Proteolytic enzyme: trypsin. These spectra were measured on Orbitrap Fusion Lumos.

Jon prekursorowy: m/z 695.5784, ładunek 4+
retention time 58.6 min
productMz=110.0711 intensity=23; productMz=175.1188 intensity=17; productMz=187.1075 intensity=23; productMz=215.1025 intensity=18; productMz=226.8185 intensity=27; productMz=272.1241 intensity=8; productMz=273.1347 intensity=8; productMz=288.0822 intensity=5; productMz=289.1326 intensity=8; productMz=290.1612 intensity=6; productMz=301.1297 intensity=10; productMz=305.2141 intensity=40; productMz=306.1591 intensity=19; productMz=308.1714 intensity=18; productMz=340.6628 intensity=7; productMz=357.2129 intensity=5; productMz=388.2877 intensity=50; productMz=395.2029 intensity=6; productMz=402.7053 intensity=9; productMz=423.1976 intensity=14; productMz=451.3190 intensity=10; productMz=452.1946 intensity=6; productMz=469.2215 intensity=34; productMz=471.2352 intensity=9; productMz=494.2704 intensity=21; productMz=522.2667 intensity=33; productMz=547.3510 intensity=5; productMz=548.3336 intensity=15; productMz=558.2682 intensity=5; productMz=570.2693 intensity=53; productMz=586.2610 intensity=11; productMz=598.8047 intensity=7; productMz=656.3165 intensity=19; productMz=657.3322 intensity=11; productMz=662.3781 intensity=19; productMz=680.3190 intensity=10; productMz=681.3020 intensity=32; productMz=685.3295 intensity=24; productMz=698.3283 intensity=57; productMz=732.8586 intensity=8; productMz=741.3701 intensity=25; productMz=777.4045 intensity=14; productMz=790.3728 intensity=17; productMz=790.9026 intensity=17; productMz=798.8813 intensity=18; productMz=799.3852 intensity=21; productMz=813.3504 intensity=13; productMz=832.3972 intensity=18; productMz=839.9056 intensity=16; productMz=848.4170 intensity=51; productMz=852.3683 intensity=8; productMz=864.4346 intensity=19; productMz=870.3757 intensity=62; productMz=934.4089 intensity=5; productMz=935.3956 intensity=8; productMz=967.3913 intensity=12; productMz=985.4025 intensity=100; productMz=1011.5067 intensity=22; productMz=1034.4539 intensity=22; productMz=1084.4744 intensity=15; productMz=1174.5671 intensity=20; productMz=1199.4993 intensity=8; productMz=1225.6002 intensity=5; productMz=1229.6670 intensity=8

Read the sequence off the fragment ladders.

The precursor is at m/z 695.5784, its charge is 4+, and its neutral mass is 2778.284 Da.

The y series goes from the C-terminus, and its starting value is water plus a proton (19.018):
y1 175.1188: +156.1010 = R
y2 306.1591: +131.0403 = M
y3 469.2215: +163.0624 = Y
y4 570.2693: +101.0478 = T
y5 698.3283: +128.0590 = Q
y6 813.3504: +115.0221 = D
y7 870.3757: +57.0253 = G
y8 985.4025: +115.0268 = D
y9 1084.4744: +99.0719 = V
y10 1199.4993: +115.0249 = D
Step from the final y ion to the whole peptide (MH+): 1579.79 = a gap, left open

b series, read from the N-terminus, beginning at a proton (1.007):
b2 215.1025: +214.0952 = a gap (could be D + V, in either order)
b3 272.1241: +57.0216 = G
b5 522.2667: +250.1426 = a gap (could be H + L/I, in either order)
b6 685.3295: +163.0628 = Y
b7 832.3972: +147.0677 = F
b9 1034.4539: +202.0567 = a gap (could be D + S, in either order)

Joining the ladders at b 1034.4539 and y 1199.4993: 546.35 = a gap (could be K(+304.21) + N, in either order)

So far the sequence reads [gap 214.0952]G[gap 250.1426]YF[gap 202.0567][gap 546.35]DVDGDQTYMR, with masses in place of the unread parts.

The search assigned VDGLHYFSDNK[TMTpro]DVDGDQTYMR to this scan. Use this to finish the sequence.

214.0952: VD, 214.095 by calculation
250.1426: LH, 250.143 by calculation
202.0567: SD, 202.059 by calculation
546.35: NK[TMTpro], 546.345 by calculation
Whole peptide: calculated 2778.288 Da, measured 2778.284.

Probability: 0.99
Identified fragments: 110.07: imm(H), 175.12: y1, 187.11: a2, 215.10: b2, 272.12: b3, 273.13: int(HY-CO), 288.08: int(DGD), 289.13: y2-NH3, 301.13: int(HY), 305.21: intact tag, 306.16: y2, 308.17: int(GLH), 340.66: y5-H2O++, 423.20: int(DGLH), 452.19: y3-NH3, 469.22: y3, 471.24: int(GLHY), 494.27: a5, 522.27: b5, 547.35: int(NK[TMTpro]), 548.33: int(K[TMTpro]D), 570.27: y4, 656.32: b15+++, 657.33: a6, 662.38: int(DNK[TMTpro]), 680.32: y5-H2O, 681.30: y5-NH3, 685.33: b6, 698.33: y5, 777.40: int(DNK[TMTpro]D), 790.90: b11++, 813.35: y6, 832.40: b7, 839.91: b12-NH3++, 848.42: b12++, 852.37: y7-H2O, 870.38: y7, 967.39: y8-H2O, 985.40: y8, 1034.45: b9, 1084.47: y9, 1199.50: y10